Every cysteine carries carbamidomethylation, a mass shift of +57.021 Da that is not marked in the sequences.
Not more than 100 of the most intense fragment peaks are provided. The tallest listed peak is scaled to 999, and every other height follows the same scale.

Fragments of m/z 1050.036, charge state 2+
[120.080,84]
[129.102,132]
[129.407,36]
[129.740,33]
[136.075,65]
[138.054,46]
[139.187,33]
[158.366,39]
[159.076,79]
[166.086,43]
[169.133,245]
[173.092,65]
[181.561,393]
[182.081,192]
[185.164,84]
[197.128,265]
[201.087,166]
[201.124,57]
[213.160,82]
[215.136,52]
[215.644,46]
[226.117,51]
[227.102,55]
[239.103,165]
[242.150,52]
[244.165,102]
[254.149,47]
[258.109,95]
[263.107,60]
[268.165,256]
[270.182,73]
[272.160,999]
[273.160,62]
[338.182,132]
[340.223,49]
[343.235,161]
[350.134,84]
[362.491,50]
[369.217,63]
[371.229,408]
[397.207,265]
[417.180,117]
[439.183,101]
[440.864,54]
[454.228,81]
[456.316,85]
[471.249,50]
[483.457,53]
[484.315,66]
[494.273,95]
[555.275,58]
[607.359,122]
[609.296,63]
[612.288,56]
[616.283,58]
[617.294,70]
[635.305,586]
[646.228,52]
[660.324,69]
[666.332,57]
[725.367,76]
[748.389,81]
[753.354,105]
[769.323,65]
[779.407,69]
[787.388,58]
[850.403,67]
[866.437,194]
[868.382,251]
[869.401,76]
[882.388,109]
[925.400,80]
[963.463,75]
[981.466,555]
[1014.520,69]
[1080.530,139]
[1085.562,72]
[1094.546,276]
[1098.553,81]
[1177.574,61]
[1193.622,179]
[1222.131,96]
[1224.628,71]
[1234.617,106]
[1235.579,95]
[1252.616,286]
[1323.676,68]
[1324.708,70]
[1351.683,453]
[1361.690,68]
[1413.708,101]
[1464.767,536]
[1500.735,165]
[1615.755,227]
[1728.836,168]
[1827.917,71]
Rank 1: TGIVIDSGDGVTHVIPVAEGY
Match confidence: 99%
Elemental formula: C93H147N23O32; Bond coverage: 13 of 20; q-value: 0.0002; Measured neutral mass: 2098.057 Da
Fragment assignments: b3 at 272.160, y6 at 635.305, b15 at 1464.767, b14 at 1351.683, b4 at 371.229, b13 at 1252.616, int(PV) at 197.128, int(PVAE) at 397.207, int(PVA) at 268.165, int(PV-CO) at 169.133, y16 at 1615.755, y1 at 182.081, y17 at 1728.836, int(AE) at 201.087, y2 at 239.103, y15 at 1500.735, a4 at 343.235, int(VTH) at 338.182, b13-H2O at 1234.617, a3 at 244.165, y14 at 1413.708, y4 at 439.183, int(AEG) at 258.109, a5 at 456.316, int(IV-CO) at 185.164, y3-H2O at 350.134, int(IV) at 213.160, y7 at 748.389, int(PVAEG) at 454.228, b2 at 159.076, int(GIV) at 270.182, y10 at 1085.562, a13 at 1224.628, y18 at 1827.917, y6-H2O at 617.294, b11 at 1014.520, b5 at 484.315, int(AE-CO) at 173.092, imm. Y at 136.075, int(VT) at 201.124, b3-H2O at 254.149

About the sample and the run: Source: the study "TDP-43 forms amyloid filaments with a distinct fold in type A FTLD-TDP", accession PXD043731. Taxonomy: Homo sapiens. Enzymatic digestion was performed using chymotrypsin. Mass spectrometer: Orbitrap Eclipse. Fragmentation method: HCD.